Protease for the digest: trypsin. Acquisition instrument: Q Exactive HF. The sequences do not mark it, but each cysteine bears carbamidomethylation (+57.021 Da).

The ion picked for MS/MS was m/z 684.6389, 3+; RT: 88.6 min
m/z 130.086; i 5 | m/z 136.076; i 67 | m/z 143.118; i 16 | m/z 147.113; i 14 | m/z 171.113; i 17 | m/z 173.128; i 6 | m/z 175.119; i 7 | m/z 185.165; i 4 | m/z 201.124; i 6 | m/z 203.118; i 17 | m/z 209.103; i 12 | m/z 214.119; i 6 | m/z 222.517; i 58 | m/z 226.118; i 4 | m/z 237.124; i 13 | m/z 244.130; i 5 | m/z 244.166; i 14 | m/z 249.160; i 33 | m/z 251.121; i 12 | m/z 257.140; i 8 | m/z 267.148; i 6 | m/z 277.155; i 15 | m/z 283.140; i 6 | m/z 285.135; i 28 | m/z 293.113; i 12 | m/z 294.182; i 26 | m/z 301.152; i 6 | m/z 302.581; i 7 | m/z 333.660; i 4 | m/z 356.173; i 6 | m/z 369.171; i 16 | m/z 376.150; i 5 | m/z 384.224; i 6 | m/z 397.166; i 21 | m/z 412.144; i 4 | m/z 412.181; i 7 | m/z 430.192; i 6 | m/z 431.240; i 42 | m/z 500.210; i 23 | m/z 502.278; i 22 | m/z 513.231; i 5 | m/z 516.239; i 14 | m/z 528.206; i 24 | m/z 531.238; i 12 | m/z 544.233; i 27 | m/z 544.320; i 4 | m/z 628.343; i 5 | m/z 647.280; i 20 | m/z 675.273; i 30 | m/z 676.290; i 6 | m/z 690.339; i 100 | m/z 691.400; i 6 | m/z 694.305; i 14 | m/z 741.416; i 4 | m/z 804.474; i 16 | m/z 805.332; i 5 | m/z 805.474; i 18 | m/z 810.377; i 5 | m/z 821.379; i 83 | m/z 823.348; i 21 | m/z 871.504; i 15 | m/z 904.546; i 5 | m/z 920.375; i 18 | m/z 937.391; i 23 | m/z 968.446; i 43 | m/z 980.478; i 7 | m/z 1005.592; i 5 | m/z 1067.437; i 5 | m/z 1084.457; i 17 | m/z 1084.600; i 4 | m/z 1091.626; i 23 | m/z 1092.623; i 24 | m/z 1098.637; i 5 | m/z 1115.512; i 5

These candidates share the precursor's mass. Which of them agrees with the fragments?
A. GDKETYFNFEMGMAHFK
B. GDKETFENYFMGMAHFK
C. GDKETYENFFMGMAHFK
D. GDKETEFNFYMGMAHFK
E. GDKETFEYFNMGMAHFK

Pick C, GDKETYENFFMGMAHFK. How many b and y ions match? 10 for A, 11 for B, 16 for C, 9 for D and 9 for E.

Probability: 99%
Assignments:
147.113: y1
294.182: y2
431.240: y3
502.278: y4
690.339: y6
821.379: y7
968.446: y8
1115.512: y9
301.152: b3
430.192: b4
531.238: b5
694.305: b6
823.348: b7
412.181: b7^2+
937.391: b8
1084.457: b9
130.086: y1-NH3
277.155: y2-NH3
283.140: b3-H2O
513.231: b5-H2O
676.290: b6-H2O
805.332: b7-H2O
1067.437: b9-NH3
209.103: internal AH
244.130: internal DK
257.140: internal HF-CO
285.135: internal HF
293.113: internal YE
356.173: internal AHF
397.166: internal GMAH
136.076: imm Y